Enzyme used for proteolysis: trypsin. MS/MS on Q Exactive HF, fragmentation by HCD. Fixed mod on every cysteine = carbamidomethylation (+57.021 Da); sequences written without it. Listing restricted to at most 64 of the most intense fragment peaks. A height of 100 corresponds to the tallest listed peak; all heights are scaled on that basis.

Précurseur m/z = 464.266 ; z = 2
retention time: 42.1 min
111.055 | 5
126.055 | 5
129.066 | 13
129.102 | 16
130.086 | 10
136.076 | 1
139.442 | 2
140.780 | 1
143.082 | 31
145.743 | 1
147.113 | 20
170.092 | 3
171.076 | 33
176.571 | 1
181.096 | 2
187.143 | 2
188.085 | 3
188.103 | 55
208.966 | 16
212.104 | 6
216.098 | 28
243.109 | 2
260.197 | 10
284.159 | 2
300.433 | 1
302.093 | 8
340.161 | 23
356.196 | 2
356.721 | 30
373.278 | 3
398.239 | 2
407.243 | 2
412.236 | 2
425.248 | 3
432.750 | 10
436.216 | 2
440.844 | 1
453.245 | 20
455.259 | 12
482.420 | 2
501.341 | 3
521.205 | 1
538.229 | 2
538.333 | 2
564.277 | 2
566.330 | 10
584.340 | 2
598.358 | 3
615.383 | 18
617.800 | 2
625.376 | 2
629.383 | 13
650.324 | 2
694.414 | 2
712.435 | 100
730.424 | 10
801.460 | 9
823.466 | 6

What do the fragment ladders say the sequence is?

The 2+ precursor at m/z 464.266 corresponds to a neutral mass of 926.517 Da.

For the y series, read from the C-terminus and start from water plus a proton (19.018):
y1 147.113: +128.095 = K
y2 260.197: +113.084 = L/I
y3 373.278: +113.081 = L/I
y4 501.341: +128.063 = Q
y5 615.383: +114.042 = N
y6 712.435: +97.052 = P
The gap from the last y ion to the whole peptide (MH+) is 215.09, which corresponds to perhaps N + T, or Q + S (order unknown)

Partial sequence: (215.09 Da)PNQLLK. Mass does not tell L from I, so L stands for either.

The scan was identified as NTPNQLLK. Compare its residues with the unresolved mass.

Gap 215.09 -> NT (215.091)
Total: 926.519 Da calculated, 926.517 Da from the precursor.

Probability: 0.99
Identified fragments:
m/z 129.102: y1-H2O
m/z 130.086: y1-NH3
m/z 147.113: y1
m/z 188.103: a2
m/z 212.104: int(PN)
m/z 216.098: b2
m/z 243.109: int(NQ)
m/z 260.197: y2
m/z 340.161: int(PNQ)
m/z 356.196: int(NQL)
m/z 356.721: y6 2+
m/z 373.278: y3
m/z 398.239: y7-H2O 2+
m/z 407.243: y7 2+
m/z 453.245: int(PNQL)
m/z 455.259: precursor-H2O 2+
m/z 501.341: y4
m/z 538.229: b5-NH3
m/z 566.330: int(PNQLL)
m/z 598.358: y5-NH3
m/z 615.383: y5
m/z 650.324: b6-H2O
m/z 712.435: y6